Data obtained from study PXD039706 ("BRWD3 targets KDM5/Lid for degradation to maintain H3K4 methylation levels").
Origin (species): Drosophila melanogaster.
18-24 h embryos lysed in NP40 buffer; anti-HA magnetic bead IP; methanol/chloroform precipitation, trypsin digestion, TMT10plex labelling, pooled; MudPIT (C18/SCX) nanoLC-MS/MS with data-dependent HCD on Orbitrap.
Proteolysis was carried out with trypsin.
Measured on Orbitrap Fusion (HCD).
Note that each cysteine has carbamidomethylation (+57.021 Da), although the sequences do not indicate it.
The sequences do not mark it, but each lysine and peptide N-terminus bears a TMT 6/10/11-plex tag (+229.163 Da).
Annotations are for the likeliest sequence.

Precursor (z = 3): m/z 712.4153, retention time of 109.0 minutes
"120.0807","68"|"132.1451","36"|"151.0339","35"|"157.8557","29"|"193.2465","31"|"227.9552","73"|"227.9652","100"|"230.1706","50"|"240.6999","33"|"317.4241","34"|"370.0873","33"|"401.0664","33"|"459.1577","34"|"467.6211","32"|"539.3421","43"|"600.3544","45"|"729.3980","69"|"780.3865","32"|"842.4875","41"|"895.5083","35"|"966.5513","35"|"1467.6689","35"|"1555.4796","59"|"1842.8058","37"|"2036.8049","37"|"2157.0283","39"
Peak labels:
m/z 230.17: whole tag
m/z 539.34: y2
m/z 600.35: b4
m/z 729.40: b5
m/z 842.49: b6
m/z 895.51: y5
m/z 966.55: y6
Peptide matches:
#1 IAADELITLANELYK (very likely, 90%)
PTMs: only the fixed ones
Calculated monoisotopic mass: 2134.2291 Da
Bond coverage: 6 of 14
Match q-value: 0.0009
Protein's organism: Drosophila melanogaster